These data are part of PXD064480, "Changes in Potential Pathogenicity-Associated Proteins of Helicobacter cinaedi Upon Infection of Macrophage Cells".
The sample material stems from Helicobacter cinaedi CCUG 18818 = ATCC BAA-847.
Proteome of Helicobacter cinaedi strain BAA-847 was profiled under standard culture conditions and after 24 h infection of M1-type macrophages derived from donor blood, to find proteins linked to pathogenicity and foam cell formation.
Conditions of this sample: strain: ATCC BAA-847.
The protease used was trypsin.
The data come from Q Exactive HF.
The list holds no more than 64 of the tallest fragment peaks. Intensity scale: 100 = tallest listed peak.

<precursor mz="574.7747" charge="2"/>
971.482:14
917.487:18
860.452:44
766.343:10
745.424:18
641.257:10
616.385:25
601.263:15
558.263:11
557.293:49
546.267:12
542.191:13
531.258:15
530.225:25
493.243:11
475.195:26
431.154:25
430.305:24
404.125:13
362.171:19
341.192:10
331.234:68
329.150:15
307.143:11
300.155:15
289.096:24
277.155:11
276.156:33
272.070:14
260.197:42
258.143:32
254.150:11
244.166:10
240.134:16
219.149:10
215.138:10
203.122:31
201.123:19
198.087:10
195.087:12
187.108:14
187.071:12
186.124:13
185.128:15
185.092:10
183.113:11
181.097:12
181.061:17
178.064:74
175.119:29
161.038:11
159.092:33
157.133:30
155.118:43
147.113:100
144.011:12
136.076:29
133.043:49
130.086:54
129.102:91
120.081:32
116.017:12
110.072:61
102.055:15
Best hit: C[Carbamidomethyl]QDEWVALK
Estimated confidence: near certain, 99%
Molecular formula: C50H77N13O16S
Precursor error: +1.4 ppm
Share of listed intensity explained: 43%
Source protein: Ribosomal protein L11 methyltransferase (prmA, A0AAI8MLN7)
Residues: 328-336
Peak assignments: 102.055 (E immonium) | 129.102 (y1-H2O) | 130.086 (y1-NH3) | 133.043 (a1) | 147.113 (y1) | 159.092 (W immonium) | 260.197 (y2) | 272.070 (b2-NH3) | 289.096 (b2) | 331.234 (y3) | 404.125 (b3) | 430.305 (y4) | 431.154 (int. DEW) | 530.225 (int. DEWV) | 616.385 (y5) | 745.424 (y6) | 860.452 (y7) | 971.482 (y8-NH3)